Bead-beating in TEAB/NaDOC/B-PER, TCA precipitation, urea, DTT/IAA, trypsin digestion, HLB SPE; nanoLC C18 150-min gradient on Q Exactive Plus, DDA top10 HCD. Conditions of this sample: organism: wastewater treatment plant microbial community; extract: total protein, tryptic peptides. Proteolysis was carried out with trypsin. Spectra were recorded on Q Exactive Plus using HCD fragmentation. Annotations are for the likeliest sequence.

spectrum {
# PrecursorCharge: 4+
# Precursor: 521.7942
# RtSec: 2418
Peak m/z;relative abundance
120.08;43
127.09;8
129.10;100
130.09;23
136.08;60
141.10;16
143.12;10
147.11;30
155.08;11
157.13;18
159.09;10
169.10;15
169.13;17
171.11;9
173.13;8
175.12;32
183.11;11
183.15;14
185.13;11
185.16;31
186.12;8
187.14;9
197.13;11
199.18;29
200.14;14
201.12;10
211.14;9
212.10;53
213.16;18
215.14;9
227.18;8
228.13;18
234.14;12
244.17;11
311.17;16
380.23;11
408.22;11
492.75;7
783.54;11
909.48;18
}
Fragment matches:
- 147.11: y1 +K
- 234.14: y2 +S
- 909.48: y8
- 129.10: y1-H2O
- 130.09: y1-NH3
- 211.14: b2-NH3
Peptide: VKQELVAPPNVPVHDQVSK
Probability: 0.60